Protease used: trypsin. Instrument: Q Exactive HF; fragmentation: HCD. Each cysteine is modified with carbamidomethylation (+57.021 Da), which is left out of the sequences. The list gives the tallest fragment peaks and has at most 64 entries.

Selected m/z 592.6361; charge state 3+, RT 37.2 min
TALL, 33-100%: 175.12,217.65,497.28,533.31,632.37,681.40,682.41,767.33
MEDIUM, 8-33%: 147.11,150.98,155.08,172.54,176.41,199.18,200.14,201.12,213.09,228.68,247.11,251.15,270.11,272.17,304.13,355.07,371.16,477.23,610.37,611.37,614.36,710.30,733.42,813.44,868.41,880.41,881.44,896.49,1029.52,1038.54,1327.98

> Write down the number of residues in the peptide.
Peptide length = 17 residues.

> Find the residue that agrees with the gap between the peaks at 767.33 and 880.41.
For a gap of 113.08, the match is leucine or isoleucine (L/I), with residue mass 113.08.

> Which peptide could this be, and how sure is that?
IHEDSAGGIYTVGVTTR
Probability correct: 0.99

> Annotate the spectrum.
533.31: y5; 767.33: b8; 632.37: y6; 175.12: y1; 733.42: y7; 880.41: b9; 896.49: y8; 614.36: y6-H2O; 251.15: b2; 710.30: b7
Further peaks fit a co-eluting peptide: GPDTMALPQPR (2+, m/z 591.80): 155.08: b2; 270.11: b3; 272.17: y2; 371.16: b4; 497.28: y4; 610.37: y5; 681.40: y6